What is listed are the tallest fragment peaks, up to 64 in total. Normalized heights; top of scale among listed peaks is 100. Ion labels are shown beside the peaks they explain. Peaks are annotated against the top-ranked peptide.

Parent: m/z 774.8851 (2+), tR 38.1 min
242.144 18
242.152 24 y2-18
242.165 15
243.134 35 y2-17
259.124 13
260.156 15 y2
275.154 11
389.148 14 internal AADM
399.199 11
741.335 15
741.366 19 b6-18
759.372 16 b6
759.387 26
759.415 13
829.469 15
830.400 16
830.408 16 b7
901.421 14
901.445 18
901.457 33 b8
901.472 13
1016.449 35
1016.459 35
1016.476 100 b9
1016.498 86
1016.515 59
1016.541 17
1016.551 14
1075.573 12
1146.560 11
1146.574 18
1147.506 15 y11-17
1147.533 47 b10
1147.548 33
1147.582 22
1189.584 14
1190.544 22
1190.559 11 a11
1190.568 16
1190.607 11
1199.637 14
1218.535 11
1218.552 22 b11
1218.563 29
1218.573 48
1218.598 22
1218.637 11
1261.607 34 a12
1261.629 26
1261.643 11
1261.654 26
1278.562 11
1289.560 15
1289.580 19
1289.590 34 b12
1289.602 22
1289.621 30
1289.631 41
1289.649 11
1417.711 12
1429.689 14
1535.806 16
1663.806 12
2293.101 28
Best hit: DLRSWTAADMAAQI
Probability: 99%
Not ruled out: none
Chemical formula: C66H105N19O22S; Monoisotopic mass: 1547.7402 Da; Mass error: +9.9 ppm; Matched intensity: 30%; Backbone bonds with an ion: 7 of 13; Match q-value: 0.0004; Observed mass: 1547.756 Da

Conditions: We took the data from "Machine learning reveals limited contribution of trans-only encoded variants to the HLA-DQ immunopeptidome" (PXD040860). The biological source of the sample is Homo sapiens. The sample: run type: fraction series; strain: IHW09060; material: HLA-homozygous B lymphoblastoid cells; medium: RPMI with 15% fetal bovine serum and sodium pyruvate; extract: HLA-DQ-bound peptides (SPVL3 antibody affinity eluate); fraction: RP-HPLC fraction 23. Was there a digestion step? No, the peptides were measured without protease treatment. Mass spectrometer used: TripleTOF 5600.